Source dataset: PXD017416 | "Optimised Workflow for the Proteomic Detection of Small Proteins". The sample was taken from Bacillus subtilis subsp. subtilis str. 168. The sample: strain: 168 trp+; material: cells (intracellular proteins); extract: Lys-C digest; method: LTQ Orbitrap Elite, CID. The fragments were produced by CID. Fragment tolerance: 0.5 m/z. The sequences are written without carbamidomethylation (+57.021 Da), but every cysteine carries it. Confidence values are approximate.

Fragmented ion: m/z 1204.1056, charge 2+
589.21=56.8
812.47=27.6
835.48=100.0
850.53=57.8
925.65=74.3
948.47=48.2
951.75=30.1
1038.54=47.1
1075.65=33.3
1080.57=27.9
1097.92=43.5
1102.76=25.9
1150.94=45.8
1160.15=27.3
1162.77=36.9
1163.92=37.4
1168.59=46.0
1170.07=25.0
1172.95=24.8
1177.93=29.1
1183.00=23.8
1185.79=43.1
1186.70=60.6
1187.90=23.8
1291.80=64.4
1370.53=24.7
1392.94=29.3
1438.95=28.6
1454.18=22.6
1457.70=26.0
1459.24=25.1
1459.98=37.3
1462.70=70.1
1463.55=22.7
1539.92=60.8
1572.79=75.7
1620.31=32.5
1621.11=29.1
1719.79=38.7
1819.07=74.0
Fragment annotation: 589.21 [y6]; 835.48 [y8]; 850.53 [b9-H2O]; 948.47 [y9]; 1162.77 [y11]; 1291.80 [y12]; 1438.95 [y13]; 1459.98 [b14]; 1539.92 [y14]; 1572.79 [b15]; 1719.79 [b16]; 1819.07 [b17]
Assignment: (+26.02)-LAAEAGETVTFEDVLFVGGDNVK, probability 0.40